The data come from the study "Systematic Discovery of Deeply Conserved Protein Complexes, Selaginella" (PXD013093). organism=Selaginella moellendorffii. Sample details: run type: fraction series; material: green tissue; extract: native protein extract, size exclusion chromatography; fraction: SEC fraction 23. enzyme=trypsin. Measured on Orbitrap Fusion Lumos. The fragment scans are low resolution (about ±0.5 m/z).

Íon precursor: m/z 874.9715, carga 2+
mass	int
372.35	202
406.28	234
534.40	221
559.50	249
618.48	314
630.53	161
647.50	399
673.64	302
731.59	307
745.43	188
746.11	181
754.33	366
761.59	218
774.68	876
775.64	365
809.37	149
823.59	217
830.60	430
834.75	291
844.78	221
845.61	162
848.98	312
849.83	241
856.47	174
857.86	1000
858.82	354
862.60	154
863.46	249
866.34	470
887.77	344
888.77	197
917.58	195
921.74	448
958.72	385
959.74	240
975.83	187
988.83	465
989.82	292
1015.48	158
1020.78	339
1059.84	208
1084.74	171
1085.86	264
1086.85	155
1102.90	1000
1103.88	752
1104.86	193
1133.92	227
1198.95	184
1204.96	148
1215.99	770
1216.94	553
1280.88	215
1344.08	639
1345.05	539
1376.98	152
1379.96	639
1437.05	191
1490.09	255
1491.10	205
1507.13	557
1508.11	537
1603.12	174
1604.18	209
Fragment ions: 559.50 y4; 673.64 y5 +N; 774.68 y6 +T; 887.77 y7 +L; 988.83 y8 +T; 1102.90 y9 +N; 1215.99 y10 +L; 1344.08 y11 +Q; 1507.13 y12 +Y; 754.33 y12++; 406.28 b3 +NQY; 534.40 b4 +Q; 647.50 b5 +L; 761.59 b6 +N; 862.60 b7 +T; 975.83 b8 +L; 1376.98 b11 +TNW; 1603.12 b13 +LL; 1085.86 y9-NH3; 1198.95 y10-NH3; 809.37 y13-H2O++; 630.53 b5-NH3; 958.72 b8-NH3; 1490.09 b12 or y12-NH3; 866.34 parent-H2O++; 775.64 y6 isotope; 888.77 y7 isotope; 959.74 b8-NH3 isotope; 989.82 y8 isotope; 1086.85 y9-NH3 isotope; 1103.88 y9 isotope; 1216.94 y10 isotope; 1345.05 y11 isotope; 1508.11 y12 isotope; 1604.18 b13 isotope
Ranked matches:
1. NQYQLNTLTNWLLK, 99%
PTMs: none; Precursor mass error: +1.6 ppm; Intensity explained: 61%; Bonds covered: 11 of 13; Residues whose order the peaks leave open: N1-Q2